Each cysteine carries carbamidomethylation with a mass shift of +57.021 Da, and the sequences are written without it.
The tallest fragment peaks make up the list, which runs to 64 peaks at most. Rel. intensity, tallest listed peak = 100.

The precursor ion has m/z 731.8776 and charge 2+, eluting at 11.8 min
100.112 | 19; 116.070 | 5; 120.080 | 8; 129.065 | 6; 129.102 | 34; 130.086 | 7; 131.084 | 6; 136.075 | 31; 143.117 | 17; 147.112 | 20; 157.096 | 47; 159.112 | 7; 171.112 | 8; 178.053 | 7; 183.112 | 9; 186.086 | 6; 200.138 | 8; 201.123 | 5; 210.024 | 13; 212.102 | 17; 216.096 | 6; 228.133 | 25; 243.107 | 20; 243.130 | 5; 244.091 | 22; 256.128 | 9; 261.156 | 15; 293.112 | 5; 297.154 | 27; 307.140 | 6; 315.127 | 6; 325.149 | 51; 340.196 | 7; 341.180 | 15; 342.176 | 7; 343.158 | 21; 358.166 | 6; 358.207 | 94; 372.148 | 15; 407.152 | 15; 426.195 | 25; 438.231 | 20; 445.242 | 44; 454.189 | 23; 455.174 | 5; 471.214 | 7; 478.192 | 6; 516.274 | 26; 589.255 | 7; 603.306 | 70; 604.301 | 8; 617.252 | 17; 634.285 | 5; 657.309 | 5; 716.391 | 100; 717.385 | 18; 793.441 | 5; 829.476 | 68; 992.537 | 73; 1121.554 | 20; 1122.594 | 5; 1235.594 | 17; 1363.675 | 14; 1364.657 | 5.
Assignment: VGANEYILSASPNK
How sure: 0.99
Share of listed intensity explained: 78% | Bond coverage: 13 of 13
Assigned peaks:
100.112 | 19 = ?; 116.070 | 5 = ?; 120.080 | 8 = ?; 129.065 | 6 = internal-GA; 129.102 | 34 = a2; 130.086 | 7 = y1-NH3; 131.084 | 6 = ?; 136.075 | 31 = immonium Y; 143.117 | 17 = ?; 147.112 | 20 = y1; 157.096 | 47 = b2; 159.112 | 7 = ?; 171.112 | 8 = ?; 178.053 | 7 = ?; 183.112 | 9 = internal-LS-H2O; 186.086 | 6 = internal-AN; 200.138 | 8 = a3; 201.123 | 5 = internal-LS; 210.024 | 13 = ?; 212.102 | 17 = internal-PN; 216.096 | 6 = internal-NE-CO; 228.133 | 25 = b3; 243.107 | 20 = internal-GAN; 243.130 | 5 = ?; 244.091 | 22 = internal-NE; 256.128 | 9 = internal-ASP; 261.156 | 15 = y2; 293.112 | 5 = internal-EY; 297.154 | 27 = ?; 307.140 | 6 = ?; 315.127 | 6 = internal-ANE; 325.149 | 51 = b4-NH3; 340.196 | 7 = y3-H2O; 341.180 | 15 = y3-NH3; 342.176 | 7 = b4; 343.158 | 21 = internal-SASP; 358.166 | 6 = ?; 358.207 | 94 = y3; 372.148 | 15 = internal-GANE; 407.152 | 15 = internal-NEY; 426.195 | 25 = ?; 438.231 | 20 = ?; 445.242 | 44 = y4; 454.189 | 23 = b5-NH3; 455.174 | 5 = ?; 471.214 | 7 = b5; 478.192 | 6 = internal-ANEY; 516.274 | 26 = y5; 589.255 | 7 = ?; 603.306 | 70 = y6; 604.301 | 8 = ?; 617.252 | 17 = b6-NH3; 634.285 | 5 = b6; 657.309 | 5 = ?; 716.391 | 100 = y7; 717.385 | 18 = ?; 793.441 | 5 = ?; 829.476 | 68 = y8; 992.537 | 73 = y9; 1121.554 | 20 = ?; 1122.594 | 5 = ?; 1235.594 | 17 = ?; 1363.675 | 14 = y13; 1364.657 | 5 = ?.

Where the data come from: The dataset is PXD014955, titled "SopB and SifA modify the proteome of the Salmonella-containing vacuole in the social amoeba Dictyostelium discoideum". The study covers Dictyostelium discoideum and Salmonella enterica subsp. enterica serovar Typhimurium str. 14028S. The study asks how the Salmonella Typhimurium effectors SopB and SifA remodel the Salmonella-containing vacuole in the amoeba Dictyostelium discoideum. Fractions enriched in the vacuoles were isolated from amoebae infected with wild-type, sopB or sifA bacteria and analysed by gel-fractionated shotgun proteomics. The sample: fraction: gel slice 2. Protein cleavage by trypsin. Fragment spectra were generated by HCD and measured on Q Exactive.